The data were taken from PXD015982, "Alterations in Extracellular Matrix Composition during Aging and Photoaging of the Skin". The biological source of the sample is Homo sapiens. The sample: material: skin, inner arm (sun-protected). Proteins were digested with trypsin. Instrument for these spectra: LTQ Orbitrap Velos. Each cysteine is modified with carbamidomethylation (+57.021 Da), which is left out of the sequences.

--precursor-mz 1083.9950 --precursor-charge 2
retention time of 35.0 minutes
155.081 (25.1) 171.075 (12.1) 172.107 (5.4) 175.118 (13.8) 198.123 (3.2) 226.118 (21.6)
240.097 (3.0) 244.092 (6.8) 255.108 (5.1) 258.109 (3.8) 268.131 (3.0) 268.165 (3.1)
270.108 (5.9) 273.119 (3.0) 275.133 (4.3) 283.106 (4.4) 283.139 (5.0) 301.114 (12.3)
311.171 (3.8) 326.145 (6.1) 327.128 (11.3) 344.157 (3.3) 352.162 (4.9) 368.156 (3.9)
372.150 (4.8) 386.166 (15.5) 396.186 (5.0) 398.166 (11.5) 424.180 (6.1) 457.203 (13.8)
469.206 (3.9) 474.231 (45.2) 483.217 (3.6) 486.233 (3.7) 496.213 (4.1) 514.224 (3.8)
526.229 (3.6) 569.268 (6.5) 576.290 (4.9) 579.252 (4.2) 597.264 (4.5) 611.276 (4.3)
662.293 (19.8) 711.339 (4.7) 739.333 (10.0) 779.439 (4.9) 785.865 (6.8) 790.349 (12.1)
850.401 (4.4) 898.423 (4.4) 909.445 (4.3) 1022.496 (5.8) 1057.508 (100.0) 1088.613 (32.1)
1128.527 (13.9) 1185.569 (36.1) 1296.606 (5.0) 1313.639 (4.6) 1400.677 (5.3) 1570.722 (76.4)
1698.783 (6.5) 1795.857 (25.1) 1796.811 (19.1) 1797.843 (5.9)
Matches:
- GDAGAPGAP[Oxidation]GSQGAPGLQGMP[Oxidation]GER - 0.75
Measured neutral mass: 2165.975 Da
Explained peaks:
mz,ion
1057.508,y10
1570.722,y16
474.231,y4
1185.569,y12
155.081,int(PG)
1795.857,y19
226.118,int(GAP)
662.293,y6
386.166,int(P[Oxidation]GSQ)
1128.527,y11
457.203,y4-NH3
175.118,y1
301.114,b4
790.349,y7
171.075,int(P[Oxidation]G)
244.092,b3
785.865,y16^2
569.268,a8
1698.783,y18
1400.677,y14
1296.606,y13-NH3
283.139,int(GAPG)
396.186,int(PGAP[Oxidation]G)
372.150,b5
1313.639,y13
597.264,b8
898.423,y19^2
283.106,b4-H2O
579.252,b8-H2O
469.206,b6
258.109,int(P[Oxidation]GS)
514.224,int(P[Oxidation]GSQGA)
526.229,b7
483.217,int(PGAP[Oxidation]GS)
344.157,y3-NH3
268.165,int(PGL)
240.097,int(P[Oxidation]GS-H2O)
273.119,a4